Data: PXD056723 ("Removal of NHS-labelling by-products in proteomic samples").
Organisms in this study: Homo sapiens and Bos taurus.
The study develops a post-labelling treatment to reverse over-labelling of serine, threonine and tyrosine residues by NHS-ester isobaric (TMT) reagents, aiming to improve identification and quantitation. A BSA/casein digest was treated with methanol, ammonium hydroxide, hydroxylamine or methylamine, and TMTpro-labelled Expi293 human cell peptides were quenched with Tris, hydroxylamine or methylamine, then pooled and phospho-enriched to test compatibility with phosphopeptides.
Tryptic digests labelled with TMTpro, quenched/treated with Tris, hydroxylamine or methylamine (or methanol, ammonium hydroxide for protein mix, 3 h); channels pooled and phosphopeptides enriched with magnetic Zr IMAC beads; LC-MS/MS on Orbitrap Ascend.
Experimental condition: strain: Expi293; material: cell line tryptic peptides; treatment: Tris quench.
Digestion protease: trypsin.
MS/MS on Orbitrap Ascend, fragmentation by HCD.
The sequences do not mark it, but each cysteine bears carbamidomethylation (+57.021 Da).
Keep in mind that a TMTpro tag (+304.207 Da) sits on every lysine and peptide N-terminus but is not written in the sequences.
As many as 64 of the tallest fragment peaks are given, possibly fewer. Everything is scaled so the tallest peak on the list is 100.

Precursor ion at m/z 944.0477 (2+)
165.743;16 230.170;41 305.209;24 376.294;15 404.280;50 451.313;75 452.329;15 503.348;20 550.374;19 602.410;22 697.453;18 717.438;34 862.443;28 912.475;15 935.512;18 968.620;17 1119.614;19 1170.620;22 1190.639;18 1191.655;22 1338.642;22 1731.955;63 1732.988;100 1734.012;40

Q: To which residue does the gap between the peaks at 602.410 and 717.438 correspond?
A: Here the gap is 115.028, a match for aspartate (D) with its residue mass of 115.027.

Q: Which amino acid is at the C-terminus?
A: Lysine, symbol K.

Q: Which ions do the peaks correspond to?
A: 451.313 = y1, 404.280 = b1, 717.438 = b4, 305.209 = whole tag, 602.410 = b3, 503.348 = b2, 550.374 = y2, 1119.614 = b8, 697.453 = y3, 1190.639 = b9, 968.620 = y6, 376.294 = a1

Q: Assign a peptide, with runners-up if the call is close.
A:
1) VVVDSDSLAFVK | firm

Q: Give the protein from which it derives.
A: Iron-sulfur cluster assembly 2 homolog, mitochondrial (ISCA2, Q86U28, Homo sapiens), residues 106 to 117 (shared; other genes: 1).

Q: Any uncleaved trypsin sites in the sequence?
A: No site was missed.

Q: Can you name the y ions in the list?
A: y1, y2, y3 and y6.

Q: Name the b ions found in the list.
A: b1, b2, b3, b4, b8 and b9.